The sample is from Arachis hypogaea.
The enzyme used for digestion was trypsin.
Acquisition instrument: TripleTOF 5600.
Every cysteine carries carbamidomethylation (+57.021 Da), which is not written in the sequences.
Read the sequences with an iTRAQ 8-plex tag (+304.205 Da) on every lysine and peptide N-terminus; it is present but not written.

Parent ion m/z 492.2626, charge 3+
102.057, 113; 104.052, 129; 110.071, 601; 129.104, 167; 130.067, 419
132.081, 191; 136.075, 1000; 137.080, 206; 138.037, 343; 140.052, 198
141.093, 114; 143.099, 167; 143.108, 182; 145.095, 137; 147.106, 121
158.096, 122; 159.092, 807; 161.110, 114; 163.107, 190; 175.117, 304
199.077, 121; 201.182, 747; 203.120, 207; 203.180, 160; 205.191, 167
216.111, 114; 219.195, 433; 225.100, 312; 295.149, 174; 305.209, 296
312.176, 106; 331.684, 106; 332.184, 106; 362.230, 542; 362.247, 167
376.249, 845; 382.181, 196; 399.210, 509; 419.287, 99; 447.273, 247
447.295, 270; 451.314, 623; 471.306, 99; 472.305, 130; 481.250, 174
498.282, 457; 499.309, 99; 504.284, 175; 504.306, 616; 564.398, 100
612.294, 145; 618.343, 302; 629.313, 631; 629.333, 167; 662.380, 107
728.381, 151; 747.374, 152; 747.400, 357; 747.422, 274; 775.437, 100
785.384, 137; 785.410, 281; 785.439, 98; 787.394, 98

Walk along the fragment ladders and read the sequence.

For the precursor at m/z 492.2626 in charge state 3+, the neutral mass is 1473.766 Da.

y series, read from the C-terminus, starting from water plus a proton (19.018):
y1 175.117: +156.099 = R
y2 312.176: +137.059 = H
y3 399.210: +87.034 = S
y4 498.282: +99.072 = V
y5 629.313: +131.031 = M
y6 728.381: +99.068 = V
y7 785.410: +57.029 = G
Between the last y ion and the whole peptide (MH+): 689.36 = a gap of unknown composition

b ladder, read from the N-terminal end, beginning with a proton (1.007):
b1 376.249: +375.242 = A with the terminal +304.21
b2 447.295: +71.046 = A
b3 504.306: +57.011 = G
b5 747.400: +243.094 = perhaps D + Q, or E + N, or G + W (order unknown)

b 504.306 plus y 785.410 differs from the neutral mass plus two protons by 186.06 = W

The matched peptide reads AAGWGVMVSHR and has a calculated mass of 1473.782 Da.

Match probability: 0.99
Peak identities: b1 = 376.249, immonium W = 159.092, y5 = 629.313, b3 = 504.306, immonium H = 110.071, y3 = 399.210, y4 = 498.282, b5 = 747.400, SH internal = 225.100, y1 = 175.117, tag ion = 305.209, y7 = 785.410, b2 = 447.295, y3-NH3 = 382.181, y4-NH3 = 481.250, y2-NH3 = 295.149, y6 = 728.381, y5-NH3 = 612.294, immonium M = 104.052, y1-NH3 = 158.096, y2 = 312.176, a2 = 419.287